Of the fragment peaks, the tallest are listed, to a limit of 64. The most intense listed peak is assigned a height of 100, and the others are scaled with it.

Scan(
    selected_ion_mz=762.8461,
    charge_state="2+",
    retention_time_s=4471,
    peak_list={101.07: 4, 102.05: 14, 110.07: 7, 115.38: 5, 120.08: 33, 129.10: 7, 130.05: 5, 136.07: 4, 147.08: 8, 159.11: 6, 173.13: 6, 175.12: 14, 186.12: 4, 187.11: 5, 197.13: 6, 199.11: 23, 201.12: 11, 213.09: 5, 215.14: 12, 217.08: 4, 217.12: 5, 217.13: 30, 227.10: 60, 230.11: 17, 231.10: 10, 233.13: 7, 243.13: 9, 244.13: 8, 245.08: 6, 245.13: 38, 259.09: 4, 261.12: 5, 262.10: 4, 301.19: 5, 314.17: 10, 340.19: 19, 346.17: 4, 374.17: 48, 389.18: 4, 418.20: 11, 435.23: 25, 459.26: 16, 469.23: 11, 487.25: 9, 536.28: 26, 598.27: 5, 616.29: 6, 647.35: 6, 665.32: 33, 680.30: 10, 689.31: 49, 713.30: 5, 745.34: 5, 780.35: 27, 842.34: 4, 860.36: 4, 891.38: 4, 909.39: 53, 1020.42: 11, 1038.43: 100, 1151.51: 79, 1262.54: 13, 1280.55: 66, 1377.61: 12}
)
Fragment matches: y1 175.12, y3 435.23, y4 536.28, y5 665.32, y6 780.35, y7 909.39, y8 1038.43, y9 1151.51, y10 1280.55, y11 1377.61, y11(2+) 689.31, b2 245.13, b3 374.17, b4 487.25, b5 616.29, b6 745.34, b7 860.36, y3-17 418.20, y7-18 891.38, y8-18 1020.42, y10-18 1262.54, y11-18(2+) 680.30, a2 217.13, a3 346.17, a4 459.26, int(TP) 199.11, int(ET-18) 213.09, int(EI-28) 215.14, int(ED-28) 217.08, int(PE) 227.10, int(ET) 231.10, int(PY-28) 233.13, int(EI) 243.13, int(ED) 245.08, int(EE) 259.09, int(PY) 261.12, int(PEI) 340.19, int(PEIE) 469.23, int(PEIEE) 598.27, int(PEIEED) 713.30, imm(E) 102.05, imm(F) 120.08, imm(Y) 136.07
Leading candidate: FPEIEEDETPYR
Match probability: 0.99
PTMs: none; Chemical formula: C68H97N15O25; Monoisotopic mass: 1523.6780 Da; Explained intensity: 87%; Cleavages seen: 10 of 11; Organism: Blautia producta

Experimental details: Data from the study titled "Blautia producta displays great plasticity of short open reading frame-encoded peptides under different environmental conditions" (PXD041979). The sample was taken from Blautia producta ATCC 27340 = DSM 2950. Sample conditions: strain: DSM 2950; genome: CP039126; material: cells; time: exponential phase; medium: YCFA; extract: low-molecular-weight fraction, basic depletion (ACN/TEAB). Digestion of the proteins employed trypsin. How were the ions fragmented? By HCD.